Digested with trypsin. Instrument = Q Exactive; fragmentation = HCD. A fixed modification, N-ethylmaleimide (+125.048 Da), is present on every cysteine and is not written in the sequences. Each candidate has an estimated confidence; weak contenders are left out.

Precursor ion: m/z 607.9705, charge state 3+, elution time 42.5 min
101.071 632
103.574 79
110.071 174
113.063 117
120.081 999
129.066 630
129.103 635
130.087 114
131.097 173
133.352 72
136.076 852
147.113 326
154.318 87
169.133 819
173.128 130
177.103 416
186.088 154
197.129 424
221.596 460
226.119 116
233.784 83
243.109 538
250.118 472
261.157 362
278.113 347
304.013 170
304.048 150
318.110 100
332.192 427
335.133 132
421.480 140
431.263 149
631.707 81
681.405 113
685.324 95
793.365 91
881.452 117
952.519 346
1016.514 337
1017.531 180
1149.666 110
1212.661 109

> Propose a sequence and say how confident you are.
* GANYGFPVSTM[Oxidation]HIVANK 0.99

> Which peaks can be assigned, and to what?
120.081 immonium F, 136.076 immonium Y, 169.133 internal PV-CO, 129.103 y1-H2O, 101.071 a2, 129.066 b2, 243.109 b3, 250.118 internal NY-CO, 332.192 y3, 197.129 internal PV, 261.157 y2, 278.113 internal NY, 952.519 y9-CH4SO, 1016.514 y9, 147.113 y1, 110.071 immonium H, 186.088 internal AN, 431.263 y4, 335.133 internal NYG, 130.087 y1-NH3, 681.405 y6, 1212.661 y11

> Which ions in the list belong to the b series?
b2 and b3.

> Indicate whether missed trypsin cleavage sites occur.
None were missed.

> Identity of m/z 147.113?
The peak at m/z 147.113 belongs to y1, i.e. the last residue (K), charge 1+.